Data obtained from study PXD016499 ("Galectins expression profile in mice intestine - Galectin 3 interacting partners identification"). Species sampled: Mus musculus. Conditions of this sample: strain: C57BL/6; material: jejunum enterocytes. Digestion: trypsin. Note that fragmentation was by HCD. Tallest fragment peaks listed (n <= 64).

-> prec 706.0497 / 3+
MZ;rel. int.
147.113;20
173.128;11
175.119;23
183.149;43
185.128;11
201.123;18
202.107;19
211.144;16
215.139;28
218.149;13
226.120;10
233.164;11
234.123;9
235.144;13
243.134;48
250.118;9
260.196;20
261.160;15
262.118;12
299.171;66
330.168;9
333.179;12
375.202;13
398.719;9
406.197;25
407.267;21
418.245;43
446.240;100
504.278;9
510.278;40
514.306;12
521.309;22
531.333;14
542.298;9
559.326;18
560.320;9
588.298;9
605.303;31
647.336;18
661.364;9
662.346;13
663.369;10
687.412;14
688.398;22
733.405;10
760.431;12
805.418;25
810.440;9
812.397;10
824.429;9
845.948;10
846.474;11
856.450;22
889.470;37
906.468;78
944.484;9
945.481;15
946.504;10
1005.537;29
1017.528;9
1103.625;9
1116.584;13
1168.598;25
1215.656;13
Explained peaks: 510.278 = y4 | 647.336 = y5 +H | 760.431 = y6 +L | 1017.528 = y8 +EQ | 1116.584 = y9 +V | 1215.656 = y10 +V | 810.440 = y13++ +YQI | 845.948 = y14++ +A | 889.470 = y15++ +S | 226.120 = b3 +GAP
Peptide call: GAPISAYQIVVEQLHPHRT
Certainty: 0.90
PTMs: none; Chemical formula: C95H150N28O27; Calculated monoisotopic mass: 2115.1225 Da; Error: +2.2 ppm; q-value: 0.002; Precursor neutral mass: 2115.127 Da; Cleavage: one end was not made by the enzyme